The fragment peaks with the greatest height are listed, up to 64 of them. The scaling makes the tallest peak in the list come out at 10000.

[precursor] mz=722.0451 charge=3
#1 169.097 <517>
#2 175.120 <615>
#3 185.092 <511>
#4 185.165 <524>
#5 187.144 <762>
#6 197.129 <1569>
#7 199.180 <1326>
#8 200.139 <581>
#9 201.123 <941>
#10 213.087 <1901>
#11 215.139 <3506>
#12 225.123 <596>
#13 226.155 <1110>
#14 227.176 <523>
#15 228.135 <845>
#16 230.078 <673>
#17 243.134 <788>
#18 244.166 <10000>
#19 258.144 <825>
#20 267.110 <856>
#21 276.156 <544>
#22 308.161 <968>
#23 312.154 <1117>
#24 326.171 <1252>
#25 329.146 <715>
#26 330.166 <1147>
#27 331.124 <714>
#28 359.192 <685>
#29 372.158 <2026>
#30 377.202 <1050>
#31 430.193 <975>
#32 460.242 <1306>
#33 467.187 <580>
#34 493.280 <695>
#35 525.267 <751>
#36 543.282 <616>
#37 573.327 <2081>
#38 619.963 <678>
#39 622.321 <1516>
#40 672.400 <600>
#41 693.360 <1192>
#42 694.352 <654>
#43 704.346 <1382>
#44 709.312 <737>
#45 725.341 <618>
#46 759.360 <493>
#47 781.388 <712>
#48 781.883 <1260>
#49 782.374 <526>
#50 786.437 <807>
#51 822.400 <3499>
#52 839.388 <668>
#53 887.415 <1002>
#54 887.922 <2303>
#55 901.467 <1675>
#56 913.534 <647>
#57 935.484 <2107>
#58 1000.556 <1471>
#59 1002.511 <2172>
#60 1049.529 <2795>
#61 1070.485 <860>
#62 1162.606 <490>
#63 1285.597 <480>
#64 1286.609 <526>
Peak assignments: 185.092 -> int. DP-CO, 187.144 -> int. LT-CO, 197.129 -> int. LT-H2O, 199.180 -> a2, 200.139 -> int. LN-CO, 213.087 -> int. DP, 215.139 -> int. LT, 225.123 -> int. LE-H2O, 226.155 -> y2-H2O, 227.176 -> b2, 228.135 -> int. LN, 230.078 -> int. DN, 243.134 -> int. LE, 244.166 -> y2, 267.110 -> int. EH, 312.154 -> int. LTD-H2O, 329.146 -> int. DNV, 330.166 -> int. LTD, 331.124 -> int. TDN, 359.192 -> y3, 430.193 -> int. TDNV, 460.242 -> y4, 467.187 -> int. EHEA, 493.280 -> b4, 525.267 -> b9++, 573.327 -> y5, 622.321 -> b5, 672.400 -> y6, 693.360 -> b6, 786.437 -> y7, 822.400 -> b7, 901.467 -> y8, 935.484 -> b8, 1002.511 -> y9, 1049.529 -> b9, 1162.606 -> b10
Proposed peptide: ILEHEAELNLTDNVITDPK (prob. 99%)
Mods: none
Elemental formula: C94H154N24O34
Precursor mass error: +3.5 ppm
Matched intensity: 68%
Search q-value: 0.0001
Protein match: ATP synthase subunit s-like protein (CELE_Y53G8AR.8, Q9N3G1)
Protein positions: 392-410
Protein's organism: Caenorhabditis elegans
Order taken from the database: E3-H4, P18-K19

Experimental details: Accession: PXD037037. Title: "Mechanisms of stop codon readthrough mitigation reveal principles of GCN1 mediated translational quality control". The study's record names Caenorhabditis elegans and Homo sapiens. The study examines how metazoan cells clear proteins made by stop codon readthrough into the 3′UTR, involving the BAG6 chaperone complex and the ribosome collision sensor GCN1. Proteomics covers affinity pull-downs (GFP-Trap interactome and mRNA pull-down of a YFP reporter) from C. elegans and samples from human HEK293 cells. Proteins were subjected to digestion with trypsin. Instrument and fragmentation method: Q Exactive HF, HCD.